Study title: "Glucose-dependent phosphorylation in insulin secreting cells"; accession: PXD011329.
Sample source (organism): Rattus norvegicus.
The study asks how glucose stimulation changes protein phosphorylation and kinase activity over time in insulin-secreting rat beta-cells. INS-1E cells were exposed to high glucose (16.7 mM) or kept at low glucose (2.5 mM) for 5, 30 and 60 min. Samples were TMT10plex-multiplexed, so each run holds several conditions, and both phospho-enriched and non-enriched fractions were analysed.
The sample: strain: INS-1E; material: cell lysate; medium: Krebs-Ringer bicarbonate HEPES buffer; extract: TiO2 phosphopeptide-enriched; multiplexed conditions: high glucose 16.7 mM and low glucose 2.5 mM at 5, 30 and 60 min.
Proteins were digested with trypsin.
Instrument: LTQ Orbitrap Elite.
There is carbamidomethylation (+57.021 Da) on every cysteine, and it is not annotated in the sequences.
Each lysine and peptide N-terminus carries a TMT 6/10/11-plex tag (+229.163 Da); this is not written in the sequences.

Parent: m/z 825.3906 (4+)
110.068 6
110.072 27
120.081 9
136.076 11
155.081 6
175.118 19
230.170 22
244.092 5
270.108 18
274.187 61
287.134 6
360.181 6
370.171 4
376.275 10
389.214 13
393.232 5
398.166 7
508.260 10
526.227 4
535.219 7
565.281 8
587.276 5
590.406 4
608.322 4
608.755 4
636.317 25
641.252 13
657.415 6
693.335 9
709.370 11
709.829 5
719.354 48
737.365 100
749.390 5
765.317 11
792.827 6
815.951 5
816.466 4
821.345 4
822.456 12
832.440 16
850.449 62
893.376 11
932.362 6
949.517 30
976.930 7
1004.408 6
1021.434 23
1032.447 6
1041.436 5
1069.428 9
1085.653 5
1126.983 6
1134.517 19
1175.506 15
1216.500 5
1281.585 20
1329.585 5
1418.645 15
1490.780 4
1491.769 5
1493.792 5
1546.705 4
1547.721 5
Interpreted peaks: 175.118 (y1), 274.187 (y2), 389.214 (y3), 765.317 (y6), 893.376 (y7), 1021.434 (y8), 1134.517 (y9), 1281.585 (y10), 1418.645 (y11), 709.829 (y11++), 1546.705 (y12), 976.930 (y16++), 1126.983 (y19++), 1175.506 (y20++), 393.232 (b1), 508.260 (b2), 565.281 (b3), 636.317 (b4), 737.365 (b5), 850.449 (b6), 949.517 (b7), 587.276 (y5-H2O), 1004.408 (y8-NH3), 1032.447 (y17-NH3++), 719.354 (b5-H2O), 832.440 (b6-H2O), 608.322 (a4), 709.370 (a5), 822.456 (a6), 155.081 (int PG), 244.092 (int DQ), 270.108 (int PGD), 398.166 (int PGDQ), 526.227 (int PGDQGA), 110.072 (H immonium), 120.081 (F immonium), 136.076 (Y immonium), 230.170 (cleaved tag), 1547.721 (y12 isotope)
Call: YDGATIVPGDQGADYQHFIQQCTDDVR
How sure: 0.99
Modified residues: only the fixed ones; Backbone bonds with an ion: 19 of 26; Measured neutral mass: 3297.533 Da